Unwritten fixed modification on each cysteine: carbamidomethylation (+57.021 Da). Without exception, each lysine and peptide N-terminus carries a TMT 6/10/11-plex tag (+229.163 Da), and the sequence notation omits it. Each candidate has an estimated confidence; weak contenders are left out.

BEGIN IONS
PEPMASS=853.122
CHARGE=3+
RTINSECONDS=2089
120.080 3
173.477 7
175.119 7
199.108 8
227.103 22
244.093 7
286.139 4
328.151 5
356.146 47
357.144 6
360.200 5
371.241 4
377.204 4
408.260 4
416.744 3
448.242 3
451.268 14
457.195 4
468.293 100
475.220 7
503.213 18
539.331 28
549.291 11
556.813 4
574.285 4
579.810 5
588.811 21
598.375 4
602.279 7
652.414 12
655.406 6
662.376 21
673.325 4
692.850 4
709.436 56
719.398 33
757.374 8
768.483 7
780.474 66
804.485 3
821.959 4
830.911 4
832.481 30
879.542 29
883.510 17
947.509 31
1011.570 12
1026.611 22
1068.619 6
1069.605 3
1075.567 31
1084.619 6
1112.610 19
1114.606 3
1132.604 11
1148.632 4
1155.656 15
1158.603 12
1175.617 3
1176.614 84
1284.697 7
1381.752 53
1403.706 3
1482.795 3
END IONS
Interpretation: M[Oxidation]ATLGLDQTPEEFVAGLAPPVR
Assignment confidence: very high
Modifications: oxidation on M1 | Chemical formula: C111[13C]4H186N27[15N]O35S | Monoisotopic mass: 2556.3461 Da | Matched intensity: 86% | Protein: Uncharacterized protein (CHLRE_09g416350v5, A8J513) | Protein positions: 14-35 | Measured neutral mass: 2556.344 Da
Assignments: 468.293 y_4, 1176.614 b_9, 780.474 y_8, 709.436 y_7, 1381.752 y_13, 356.146 PEE internal, 719.398 b_5, 947.509 b_7, 1075.567 b_8, 832.481 b_6, 879.542 y_9, 539.331 y_5, 227.103 PE internal, 1026.611 y_10, 662.376 b_4, 1112.610 b_9-CH4SO, 503.213 PEEF internal, 883.510 b_7-CH4SO, 1155.656 y_11, 451.268 y_4-NH3, 1158.603 b_9-H2O, 1011.570 b_8-CH4SO, 652.414 y_6, 549.291 b_3, 199.108 TP internal, 768.483 b_6-CH4SO, 175.119 y_1, 602.279 PEEFV internal, 1284.697 y_12, 244.093 DQ internal, 328.151 TPE internal, 457.195 TPEE internal, 598.375 b_4-CH4SO, 286.139 GLD internal, 377.204 b_1, 371.241 y_3, 120.080 Imm-F, 804.485 a_6, 448.242 b_2, 1482.795 y_14

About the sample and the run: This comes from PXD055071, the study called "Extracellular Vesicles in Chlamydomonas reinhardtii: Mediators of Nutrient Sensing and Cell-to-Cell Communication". The analysed material came from Chlamydomonas reinhardtii. The enzyme used for digestion was trypsin. Measured on Orbitrap Fusion (HCD).